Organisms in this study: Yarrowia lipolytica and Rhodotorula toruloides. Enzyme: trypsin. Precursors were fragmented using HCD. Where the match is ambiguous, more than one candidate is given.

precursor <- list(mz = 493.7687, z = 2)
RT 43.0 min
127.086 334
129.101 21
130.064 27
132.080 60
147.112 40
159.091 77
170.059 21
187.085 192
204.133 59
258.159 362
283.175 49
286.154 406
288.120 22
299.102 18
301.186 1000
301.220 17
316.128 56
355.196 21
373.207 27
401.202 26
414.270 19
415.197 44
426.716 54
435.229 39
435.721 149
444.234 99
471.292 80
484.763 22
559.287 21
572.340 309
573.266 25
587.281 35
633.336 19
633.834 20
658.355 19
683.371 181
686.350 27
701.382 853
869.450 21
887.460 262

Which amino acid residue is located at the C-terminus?
Lysine, i.e. K.

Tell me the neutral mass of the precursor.
Take the m/z, subtract 1.00728, multiply what remains by 2, and you get 985.523 Da.

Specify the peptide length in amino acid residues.
9 residues in total.

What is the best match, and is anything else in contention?
VWETGIPGK
Match probability: 99%

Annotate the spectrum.
301.186: y3; 701.382: y7; 286.154: b2; 258.159: a2; 572.340: y6; 887.460: y8; 683.371: y7-H2O; 435.721: y8-NH3^2+; 444.234: y8^2+; 471.292: y5; 159.091: immonium W; 204.133: y2; 316.128: int WE; 283.175: y3-H2O; 415.197: b3; 147.112: y1; 435.229: y8-H2O^2+; 686.350: b6; 401.202: int ETGI; 573.266: b5; 484.763: precursor-H2O^2+; 288.120: int ETG; 129.101: y1-H2O; 869.450: y8-H2O; 414.270: y4; 658.355: a6

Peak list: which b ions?
b2, b3, b5 and b6.

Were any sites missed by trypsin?
No site was missed.